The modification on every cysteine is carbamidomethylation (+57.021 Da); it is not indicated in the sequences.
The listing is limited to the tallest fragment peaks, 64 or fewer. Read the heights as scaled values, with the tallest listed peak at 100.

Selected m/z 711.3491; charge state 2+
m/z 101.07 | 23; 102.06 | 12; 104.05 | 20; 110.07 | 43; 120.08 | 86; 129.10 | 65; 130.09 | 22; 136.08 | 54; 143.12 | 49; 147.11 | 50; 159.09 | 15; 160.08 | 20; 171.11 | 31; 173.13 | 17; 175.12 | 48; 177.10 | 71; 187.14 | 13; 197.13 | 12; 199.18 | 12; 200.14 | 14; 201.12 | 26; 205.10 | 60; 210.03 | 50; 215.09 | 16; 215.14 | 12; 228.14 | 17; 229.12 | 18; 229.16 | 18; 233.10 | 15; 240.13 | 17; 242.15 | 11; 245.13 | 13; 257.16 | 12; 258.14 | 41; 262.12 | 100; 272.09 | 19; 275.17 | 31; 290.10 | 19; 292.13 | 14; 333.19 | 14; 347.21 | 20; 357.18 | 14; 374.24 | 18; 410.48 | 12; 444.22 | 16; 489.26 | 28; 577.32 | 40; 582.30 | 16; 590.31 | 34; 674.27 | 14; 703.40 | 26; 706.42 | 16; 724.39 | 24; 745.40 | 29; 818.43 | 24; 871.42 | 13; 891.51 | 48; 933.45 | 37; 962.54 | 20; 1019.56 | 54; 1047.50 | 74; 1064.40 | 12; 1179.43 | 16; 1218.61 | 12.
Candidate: GFGLNDDLTDVQK [99%]
Modifications: none
Formula: C61H96N16O23
Mass error: +0.2 ppm
Bond coverage: 11 of 12
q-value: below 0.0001
Source protein: Metaxin-2 (DPMN_078901, A0A9D3YS41)
Neutral mass: 1420.684 Da
Interpreted peaks:
m/z 101.07 | 23 [immonium Q]; 102.06 | 12 [none]; 104.05 | 20 [none]; 110.07 | 43 [none]; 120.08 | 86 [immonium F]; 129.10 | 65 [y1-H2O]; 130.09 | 22 [y1-NH3]; 136.08 | 54 [none]; 143.12 | 49 [none]; 147.11 | 50 [y1]; 159.09 | 15 [none]; 160.08 | 20 [none]; 171.11 | 31 [none]; 173.13 | 17 [none]; 175.12 | 48 [none]; 177.10 | 71 [a2]; 187.14 | 13 [none]; 197.13 | 12 [none]; 199.18 | 12 [none]; 200.14 | 14 [none]; 201.12 | 26 [none]; 205.10 | 60 [b2]; 210.03 | 50 [none]; 215.09 | 16 [none]; 215.14 | 12 [none]; 228.14 | 17 [none]; 229.12 | 18 [none]; 229.16 | 18 [none]; 233.10 | 15 [none]; 240.13 | 17 [none]; 242.15 | 11 [none]; 245.13 | 13 [none]; 257.16 | 12 [y2-H2O]; 258.14 | 41 [y2-NH3]; 262.12 | 100 [b3]; 272.09 | 19 [none]; 275.17 | 31 [y2]; 290.10 | 19 [none]; 292.13 | 14 [none]; 333.19 | 14 [none]; 347.21 | 20 [none]; 357.18 | 14 [none]; 374.24 | 18 [y3]; 410.48 | 12 [none]; 444.22 | 16 [none]; 489.26 | 28 [y4]; 577.32 | 40 [none]; 582.30 | 16 [none]; 590.31 | 34 [y5]; 674.27 | 14 [none]; 703.40 | 26 [y6]; 706.42 | 16 [none]; 724.39 | 24 [none]; 745.40 | 29 [none]; 818.43 | 24 [y7]; 871.42 | 13 [none]; 891.51 | 48 [none]; 933.45 | 37 [y8]; 962.54 | 20 [none]; 1019.56 | 54 [none]; 1047.50 | 74 [y9]; 1064.40 | 12 [none]; 1179.43 | 16 [none]; 1218.61 | 12 [none].

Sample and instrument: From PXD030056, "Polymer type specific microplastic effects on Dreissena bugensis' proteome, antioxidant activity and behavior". Organism: Dreissena rostriformis bugensis. Peptides were generated by digestion with trypsin. The measurements were made on Q Exactive HF-X.